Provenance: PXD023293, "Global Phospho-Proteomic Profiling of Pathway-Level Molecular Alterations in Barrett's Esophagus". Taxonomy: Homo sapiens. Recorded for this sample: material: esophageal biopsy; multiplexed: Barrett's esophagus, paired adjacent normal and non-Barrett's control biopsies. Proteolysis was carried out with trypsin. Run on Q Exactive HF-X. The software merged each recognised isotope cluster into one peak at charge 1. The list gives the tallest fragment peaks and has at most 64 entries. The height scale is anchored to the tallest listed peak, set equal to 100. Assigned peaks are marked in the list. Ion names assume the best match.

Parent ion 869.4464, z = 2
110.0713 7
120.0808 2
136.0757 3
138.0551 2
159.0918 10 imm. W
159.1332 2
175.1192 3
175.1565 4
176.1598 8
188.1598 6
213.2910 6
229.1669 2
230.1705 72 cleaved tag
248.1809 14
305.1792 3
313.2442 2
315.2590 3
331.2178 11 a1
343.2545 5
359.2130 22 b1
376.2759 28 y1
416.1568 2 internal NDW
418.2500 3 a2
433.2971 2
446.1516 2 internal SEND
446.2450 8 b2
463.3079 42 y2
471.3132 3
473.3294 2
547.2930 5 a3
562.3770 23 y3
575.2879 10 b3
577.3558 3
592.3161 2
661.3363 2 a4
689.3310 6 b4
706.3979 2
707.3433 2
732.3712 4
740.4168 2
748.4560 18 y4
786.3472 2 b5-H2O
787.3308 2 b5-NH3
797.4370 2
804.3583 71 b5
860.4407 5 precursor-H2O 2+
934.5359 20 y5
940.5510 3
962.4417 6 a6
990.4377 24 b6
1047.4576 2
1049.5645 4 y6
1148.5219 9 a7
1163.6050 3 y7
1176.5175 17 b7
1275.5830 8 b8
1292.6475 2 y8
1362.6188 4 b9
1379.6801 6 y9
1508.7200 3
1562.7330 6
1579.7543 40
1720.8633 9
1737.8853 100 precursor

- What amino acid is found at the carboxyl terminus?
  The residue is lysine (K).

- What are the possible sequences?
  [TMT6plex]-ESENDWWVSK[TMT6plex]
Confidence in the match: 99%

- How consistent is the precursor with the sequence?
  Compared with the calculated m/z (869.4460), the error amounts to +0.4 ppm.